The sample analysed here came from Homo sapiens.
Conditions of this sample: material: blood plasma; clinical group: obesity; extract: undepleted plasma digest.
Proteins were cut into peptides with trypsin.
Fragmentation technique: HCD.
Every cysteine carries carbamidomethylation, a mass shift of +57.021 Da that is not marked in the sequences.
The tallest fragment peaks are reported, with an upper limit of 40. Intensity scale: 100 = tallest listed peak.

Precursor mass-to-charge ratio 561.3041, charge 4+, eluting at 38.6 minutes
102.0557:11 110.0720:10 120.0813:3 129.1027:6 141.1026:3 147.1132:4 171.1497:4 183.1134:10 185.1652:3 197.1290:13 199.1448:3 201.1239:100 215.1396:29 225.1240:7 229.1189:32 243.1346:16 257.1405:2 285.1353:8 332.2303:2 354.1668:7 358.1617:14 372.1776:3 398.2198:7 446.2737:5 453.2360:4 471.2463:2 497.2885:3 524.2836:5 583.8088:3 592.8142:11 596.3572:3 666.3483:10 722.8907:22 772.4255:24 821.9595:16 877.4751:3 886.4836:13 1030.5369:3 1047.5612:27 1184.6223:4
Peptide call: DLEIEVVLFHPNYNINGKK
Certainty: secure, 99%
Modifications: none; Molecular formula: C103H160N26O30; Precursor mass error: +3.5 ppm; Taxon: Homo sapiens; Neutral mass: 2241.187 Da; Stretches of unproven order: D1-L2, P11-I15, G17-K18
What each peak is:
ion	m/z
immonium E	102.0557
immonium H	110.0720
immonium F	120.0813
y1-H2O	129.1027
y1	147.1132
int. VV-CO	171.1497
int. VV	199.1448
a2	201.1239
int. LE-CO	215.1396
int. LE-H2O	225.1240
b2	229.1189
int. LE	243.1346
int. FH-CO	257.1405
int. FH	285.1353
y3	332.2303
int. EIE-H2O	354.1668
b3	358.1617
int. EIE	372.1776
int. LFH	398.2198
y4	446.2737
b4-H2O	453.2360
b4	471.2463
int. VLFH	497.2885
y9++	524.2836
y10++	592.8142
y11++	666.3483
y12++	722.8907
y13++	772.4255
y14++	821.9595
y15-H2O++	877.4751
y15++	886.4836
y9-NH3	1030.5369
y9	1047.5612
y10	1184.6223